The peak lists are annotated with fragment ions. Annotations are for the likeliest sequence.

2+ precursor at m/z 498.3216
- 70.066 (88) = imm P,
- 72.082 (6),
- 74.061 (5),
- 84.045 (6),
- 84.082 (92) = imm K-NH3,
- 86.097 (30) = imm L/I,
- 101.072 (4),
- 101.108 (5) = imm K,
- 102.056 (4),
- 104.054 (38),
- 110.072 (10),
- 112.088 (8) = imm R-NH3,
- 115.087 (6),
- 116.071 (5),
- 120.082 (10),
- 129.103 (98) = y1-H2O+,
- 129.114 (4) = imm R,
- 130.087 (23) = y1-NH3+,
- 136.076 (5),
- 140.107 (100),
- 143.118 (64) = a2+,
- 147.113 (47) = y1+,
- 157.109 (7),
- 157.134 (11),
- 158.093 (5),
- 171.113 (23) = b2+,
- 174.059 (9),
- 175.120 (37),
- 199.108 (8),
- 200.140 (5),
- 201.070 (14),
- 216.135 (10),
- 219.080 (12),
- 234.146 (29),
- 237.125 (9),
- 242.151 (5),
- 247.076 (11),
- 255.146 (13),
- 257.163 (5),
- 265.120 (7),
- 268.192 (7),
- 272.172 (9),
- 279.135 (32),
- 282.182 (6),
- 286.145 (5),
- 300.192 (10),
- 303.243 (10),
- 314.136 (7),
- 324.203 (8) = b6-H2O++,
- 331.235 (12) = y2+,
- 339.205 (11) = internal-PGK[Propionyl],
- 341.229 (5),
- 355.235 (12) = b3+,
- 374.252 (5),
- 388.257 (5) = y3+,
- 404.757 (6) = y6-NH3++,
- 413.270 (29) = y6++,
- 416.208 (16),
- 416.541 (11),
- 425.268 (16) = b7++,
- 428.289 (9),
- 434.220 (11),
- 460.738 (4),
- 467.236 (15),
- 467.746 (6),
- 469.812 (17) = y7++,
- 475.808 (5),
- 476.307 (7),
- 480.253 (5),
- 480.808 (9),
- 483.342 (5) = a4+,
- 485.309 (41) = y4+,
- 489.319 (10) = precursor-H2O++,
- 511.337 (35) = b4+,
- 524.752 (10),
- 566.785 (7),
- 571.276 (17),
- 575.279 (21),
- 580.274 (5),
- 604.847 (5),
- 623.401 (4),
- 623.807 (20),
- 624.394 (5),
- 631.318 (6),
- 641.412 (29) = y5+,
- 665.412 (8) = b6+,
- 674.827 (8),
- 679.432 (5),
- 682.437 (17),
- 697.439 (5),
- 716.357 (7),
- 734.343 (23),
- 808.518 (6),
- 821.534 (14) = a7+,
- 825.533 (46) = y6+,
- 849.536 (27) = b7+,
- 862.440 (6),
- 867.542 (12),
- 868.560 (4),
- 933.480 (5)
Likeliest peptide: GLK[Propionyl]RPGK[Propionyl]K
P(correct): 90%
Elemental formula: C45H82N14O11; Mass error: -0.1 ppm; Matched intensity: 51%; Observed mass: 994.629 Da; Order not shown by the fragments: none

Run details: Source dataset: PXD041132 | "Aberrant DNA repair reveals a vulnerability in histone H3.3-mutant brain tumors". This sample is of Homo sapiens origin. Proteins were subjected to digestion with trypsin. How were the spectra acquired? On Q Exactive HF, using HCD.